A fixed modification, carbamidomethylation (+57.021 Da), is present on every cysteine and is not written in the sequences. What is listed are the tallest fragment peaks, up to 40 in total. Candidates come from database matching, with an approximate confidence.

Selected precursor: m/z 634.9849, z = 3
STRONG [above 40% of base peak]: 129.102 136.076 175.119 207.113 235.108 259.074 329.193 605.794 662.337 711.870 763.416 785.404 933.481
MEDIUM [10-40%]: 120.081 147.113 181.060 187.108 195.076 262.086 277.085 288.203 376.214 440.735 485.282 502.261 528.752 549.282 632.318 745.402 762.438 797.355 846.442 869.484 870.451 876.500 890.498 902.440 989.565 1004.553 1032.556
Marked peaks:
y1: 175.119
y6^2+: 376.214
y7^2+: 440.735
y11^2+: 605.794
y12^2+: 662.337
y13^2+: 711.870
y14^2+: 785.404
y16^2+: 902.440
b2: 187.108
immonium F: 120.081
Assignment: VSM[Oxidation]FVLGTGDEPPPERR
Posterior probability: 0.99
Mods: oxidation on M3; Formula: C82H131N23O27S; Theoretical neutral mass: 1901.9305 Da; Explained intensity: 30%; Cleavages seen: 9 of 16; Organism: Homo sapiens

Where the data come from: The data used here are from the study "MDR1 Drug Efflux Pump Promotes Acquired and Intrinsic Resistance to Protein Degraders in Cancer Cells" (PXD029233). The sample under study is from Homo sapiens. The sample: strain: SUM159; material: cancer cells; resistance: MZ1-resistant; extract: total proteome. Digested with trypsin. Precursor fragmentation: HCD.